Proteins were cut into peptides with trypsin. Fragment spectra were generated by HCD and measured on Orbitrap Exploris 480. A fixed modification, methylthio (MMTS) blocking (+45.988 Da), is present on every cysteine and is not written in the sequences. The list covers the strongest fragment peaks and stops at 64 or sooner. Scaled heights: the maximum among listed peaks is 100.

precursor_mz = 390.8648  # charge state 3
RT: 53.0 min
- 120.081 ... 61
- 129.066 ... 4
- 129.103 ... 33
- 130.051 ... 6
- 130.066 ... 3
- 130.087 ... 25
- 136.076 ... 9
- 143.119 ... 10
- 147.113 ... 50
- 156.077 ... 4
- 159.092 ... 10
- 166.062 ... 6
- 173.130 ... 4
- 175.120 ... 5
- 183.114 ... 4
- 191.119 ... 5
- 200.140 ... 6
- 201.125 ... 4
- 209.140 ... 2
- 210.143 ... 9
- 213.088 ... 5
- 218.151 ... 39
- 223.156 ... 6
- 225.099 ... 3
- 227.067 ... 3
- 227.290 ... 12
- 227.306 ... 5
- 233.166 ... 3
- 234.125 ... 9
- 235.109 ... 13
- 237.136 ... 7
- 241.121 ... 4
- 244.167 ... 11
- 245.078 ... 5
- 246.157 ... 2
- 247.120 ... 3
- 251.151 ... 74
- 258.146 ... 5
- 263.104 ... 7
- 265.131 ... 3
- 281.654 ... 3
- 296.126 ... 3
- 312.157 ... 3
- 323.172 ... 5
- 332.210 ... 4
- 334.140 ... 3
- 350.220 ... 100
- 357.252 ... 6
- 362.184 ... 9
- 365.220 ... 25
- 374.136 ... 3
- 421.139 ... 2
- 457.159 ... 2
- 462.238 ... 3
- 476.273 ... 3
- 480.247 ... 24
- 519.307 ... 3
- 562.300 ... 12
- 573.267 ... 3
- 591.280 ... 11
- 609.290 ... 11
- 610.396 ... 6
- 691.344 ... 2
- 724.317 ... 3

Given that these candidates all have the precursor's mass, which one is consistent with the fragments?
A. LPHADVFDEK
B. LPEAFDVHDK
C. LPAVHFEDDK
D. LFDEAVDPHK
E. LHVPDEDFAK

Result: E, LHVPDEDFAK. Matched fragment ions of the b and y series: 1 for A, 1 for B, 1 for C, 2 for D and 12 for E.

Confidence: confident
Interpreted peaks:
b3	350.220
b2	251.151
imm. F	120.081
y1	147.113
y2	218.151
y1-H2O	129.103
y1-NH3	130.087
y3	365.220
y4	480.247
DF-CO internal	235.109
b5	562.300
y5	609.290
y5-H2O	591.280
DF internal	263.104
HV internal	237.136
y2-H2O	200.140
a2	223.156
DE internal	245.078
PD internal	213.088
y2-NH3	201.125
y3++	183.114
b3-H2O	332.210
y6	724.317
b5++	281.654
DE-H2O internal	227.067
VPD internal	312.157
DFA internal	334.140
y4-H2O	462.238
PDED internal	457.159
b6	691.344
HV-CO internal	209.140